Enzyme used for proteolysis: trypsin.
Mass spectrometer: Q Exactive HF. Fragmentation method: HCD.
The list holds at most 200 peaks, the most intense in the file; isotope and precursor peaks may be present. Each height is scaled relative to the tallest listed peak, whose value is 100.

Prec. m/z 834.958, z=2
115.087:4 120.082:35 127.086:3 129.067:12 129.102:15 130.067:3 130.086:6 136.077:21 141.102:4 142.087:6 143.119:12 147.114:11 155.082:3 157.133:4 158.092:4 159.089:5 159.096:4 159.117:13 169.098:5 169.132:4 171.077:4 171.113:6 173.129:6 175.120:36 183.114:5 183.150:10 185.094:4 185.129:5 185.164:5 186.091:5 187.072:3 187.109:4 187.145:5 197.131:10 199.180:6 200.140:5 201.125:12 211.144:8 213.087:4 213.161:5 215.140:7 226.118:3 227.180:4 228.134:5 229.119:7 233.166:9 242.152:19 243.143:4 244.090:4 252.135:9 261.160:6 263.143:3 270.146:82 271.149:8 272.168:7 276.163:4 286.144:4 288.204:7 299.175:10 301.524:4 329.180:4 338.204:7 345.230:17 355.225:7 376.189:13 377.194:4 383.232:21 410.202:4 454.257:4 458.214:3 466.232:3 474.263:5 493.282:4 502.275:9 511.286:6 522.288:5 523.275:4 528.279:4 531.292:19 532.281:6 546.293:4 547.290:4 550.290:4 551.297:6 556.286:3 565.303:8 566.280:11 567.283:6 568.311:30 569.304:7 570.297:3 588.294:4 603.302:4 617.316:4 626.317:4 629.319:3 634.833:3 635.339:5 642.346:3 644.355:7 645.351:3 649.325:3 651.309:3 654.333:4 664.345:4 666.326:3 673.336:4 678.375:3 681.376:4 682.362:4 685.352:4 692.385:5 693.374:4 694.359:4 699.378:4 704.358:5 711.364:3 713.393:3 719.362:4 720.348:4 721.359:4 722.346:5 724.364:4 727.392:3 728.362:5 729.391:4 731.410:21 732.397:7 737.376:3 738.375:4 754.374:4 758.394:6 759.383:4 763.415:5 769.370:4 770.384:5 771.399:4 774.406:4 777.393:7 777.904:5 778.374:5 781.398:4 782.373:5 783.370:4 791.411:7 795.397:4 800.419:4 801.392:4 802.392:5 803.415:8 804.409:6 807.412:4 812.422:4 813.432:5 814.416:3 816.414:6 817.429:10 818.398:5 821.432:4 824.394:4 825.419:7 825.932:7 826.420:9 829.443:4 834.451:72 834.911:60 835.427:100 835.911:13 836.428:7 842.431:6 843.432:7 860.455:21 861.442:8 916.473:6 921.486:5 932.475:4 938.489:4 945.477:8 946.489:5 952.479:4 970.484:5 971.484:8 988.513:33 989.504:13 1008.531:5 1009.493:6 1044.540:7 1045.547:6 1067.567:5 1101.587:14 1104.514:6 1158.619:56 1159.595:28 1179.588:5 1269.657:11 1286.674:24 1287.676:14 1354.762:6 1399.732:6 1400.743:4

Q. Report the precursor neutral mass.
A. 1667.901 Da, from (m/z − 1.00728) × 2.

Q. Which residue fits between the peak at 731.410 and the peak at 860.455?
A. The residue matching the gap of 129.045 is glutamate (E), residue mass 129.043.

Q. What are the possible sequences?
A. (+27.99)-LQIQGLQESLGEGIR
Conf.: good

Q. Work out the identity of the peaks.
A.
m/z 142.087: b1
m/z 143.119: internal GL-CO
m/z 158.092: y1-NH3
m/z 171.113: internal GL
m/z 173.129: internal SL-CO
m/z 175.120: y1
m/z 183.114: internal SL-H2O
m/z 187.072: internal GE
m/z 201.125: internal SL
m/z 242.152: a2
m/z 252.135: b2-H2O
m/z 270.146: b2
m/z 271.149: b2 iso1
m/z 288.204: y2
m/z 299.175: internal IQG
m/z 345.230: y3
m/z 383.232: b3
m/z 474.263: y4
m/z 493.282: b4-H2O
m/z 511.286: b4
m/z 531.292: y5
m/z 551.297: y10++
m/z 568.311: b5
m/z 634.833: y12-H2O++
m/z 635.339: y12-NH3++
m/z 713.393: y7-H2O
m/z 731.410: y7
m/z 842.431: y8-H2O
m/z 843.432: y8-NH3
m/z 860.455: y8
m/z 921.486: b8-NH3
m/z 938.489: b8
m/z 970.484: y9-H2O
m/z 971.484: y9-NH3
m/z 988.513: y9
m/z 1101.587: y10
m/z 1158.619: y11
m/z 1269.657: y12-NH3
m/z 1286.674: y12
m/z 1287.676: y12 iso1

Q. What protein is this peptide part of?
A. Glycine N-acyltransferase-like protein 1 (GLYATL1, Q969I3), residues 101 to 115.

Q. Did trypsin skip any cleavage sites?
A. Zero missed sites.